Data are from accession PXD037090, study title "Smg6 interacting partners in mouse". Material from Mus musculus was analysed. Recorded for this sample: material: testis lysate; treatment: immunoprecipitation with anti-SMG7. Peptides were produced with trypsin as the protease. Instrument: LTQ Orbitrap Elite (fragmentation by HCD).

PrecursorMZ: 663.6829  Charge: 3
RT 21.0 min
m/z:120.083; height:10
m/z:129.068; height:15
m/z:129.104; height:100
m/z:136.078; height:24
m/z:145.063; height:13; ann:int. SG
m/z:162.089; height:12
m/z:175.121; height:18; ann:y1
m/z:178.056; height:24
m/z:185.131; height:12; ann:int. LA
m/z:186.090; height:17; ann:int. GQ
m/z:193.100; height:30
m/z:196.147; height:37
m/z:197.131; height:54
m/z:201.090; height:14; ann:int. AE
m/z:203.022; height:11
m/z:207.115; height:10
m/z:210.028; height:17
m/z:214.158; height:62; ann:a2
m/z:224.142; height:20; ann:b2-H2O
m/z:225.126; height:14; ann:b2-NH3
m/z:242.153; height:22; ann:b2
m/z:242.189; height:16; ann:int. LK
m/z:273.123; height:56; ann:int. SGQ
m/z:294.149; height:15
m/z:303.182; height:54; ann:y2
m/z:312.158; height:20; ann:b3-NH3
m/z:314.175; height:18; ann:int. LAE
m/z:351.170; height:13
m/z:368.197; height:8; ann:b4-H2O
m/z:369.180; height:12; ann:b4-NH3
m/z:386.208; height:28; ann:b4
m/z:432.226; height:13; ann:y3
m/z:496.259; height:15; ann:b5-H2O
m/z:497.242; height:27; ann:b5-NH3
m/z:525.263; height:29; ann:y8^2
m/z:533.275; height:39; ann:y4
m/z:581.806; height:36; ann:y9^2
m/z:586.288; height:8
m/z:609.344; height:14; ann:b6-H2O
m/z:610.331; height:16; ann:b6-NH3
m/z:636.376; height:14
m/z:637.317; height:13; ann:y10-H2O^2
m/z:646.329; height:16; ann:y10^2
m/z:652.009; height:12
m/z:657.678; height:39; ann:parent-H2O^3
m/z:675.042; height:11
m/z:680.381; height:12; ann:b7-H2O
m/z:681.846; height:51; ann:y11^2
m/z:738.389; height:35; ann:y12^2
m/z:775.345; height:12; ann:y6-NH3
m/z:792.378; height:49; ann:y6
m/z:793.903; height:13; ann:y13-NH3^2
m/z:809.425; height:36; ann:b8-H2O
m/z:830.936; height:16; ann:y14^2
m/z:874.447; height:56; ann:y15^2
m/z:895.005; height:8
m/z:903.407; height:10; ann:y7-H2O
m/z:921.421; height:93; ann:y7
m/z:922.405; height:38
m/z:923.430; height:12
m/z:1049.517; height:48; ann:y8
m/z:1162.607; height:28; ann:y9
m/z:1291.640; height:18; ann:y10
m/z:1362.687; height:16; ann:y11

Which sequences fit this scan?
QLSGQLAELKEQMTEQR
Confidence: 90%

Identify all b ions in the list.
b2 and b4.